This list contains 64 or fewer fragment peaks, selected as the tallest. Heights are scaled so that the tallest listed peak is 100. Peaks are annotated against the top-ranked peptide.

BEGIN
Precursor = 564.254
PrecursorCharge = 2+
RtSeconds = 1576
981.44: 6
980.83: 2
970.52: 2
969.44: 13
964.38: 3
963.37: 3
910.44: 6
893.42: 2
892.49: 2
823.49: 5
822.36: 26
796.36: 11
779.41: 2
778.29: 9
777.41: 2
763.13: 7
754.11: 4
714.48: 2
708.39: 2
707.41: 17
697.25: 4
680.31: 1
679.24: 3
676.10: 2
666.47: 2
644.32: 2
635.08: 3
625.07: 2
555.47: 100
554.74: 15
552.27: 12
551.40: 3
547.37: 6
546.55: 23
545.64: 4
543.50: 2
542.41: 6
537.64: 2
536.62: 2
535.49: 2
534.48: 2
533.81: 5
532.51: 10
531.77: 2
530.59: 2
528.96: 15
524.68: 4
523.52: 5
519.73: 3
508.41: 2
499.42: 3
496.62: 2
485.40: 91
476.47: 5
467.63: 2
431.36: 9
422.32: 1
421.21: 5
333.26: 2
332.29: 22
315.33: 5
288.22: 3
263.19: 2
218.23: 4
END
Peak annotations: y2 218.23; y3 332.29; y4 431.36; y6 707.41; y7 822.36; y8 969.44; y8++ 485.40; y9++ 528.96; b4 421.21; b6 697.25; b7 796.36; b8 910.44; b9 981.44; y5-H2O 542.41; b3-H2O 288.22; b6-H2O 679.24; b7-H2O 778.29; b8-NH3 893.42; b9-H2O 963.37; b9-NH3 964.38; precursor-H2O++ 555.47; b4 M+1 422.32; y5-H2O M+1 543.50; b6-H2O M+1 680.31; y6 M+1 708.39; b7-H2O M+1 779.41; y7 M+1 823.49; y8 M+1 970.52
Shortlist: {"ASFDM[Oxidation]EVNAK": 0.99}
Molecular formula: C47H74N12O18S
Intensity explained: 71%
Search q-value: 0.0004
Order not shown by the fragments: M5-E6

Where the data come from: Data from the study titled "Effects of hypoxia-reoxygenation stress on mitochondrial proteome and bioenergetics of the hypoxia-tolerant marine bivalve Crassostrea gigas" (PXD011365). The sample analysed here came from Magallana gigas. Conditions of this sample: material: gill mitochondria. Digestion of the proteins employed trypsin. Ion dissociation was performed by CID. Low-resolution MS/MS; allow 0.5 m/z on fragment masses.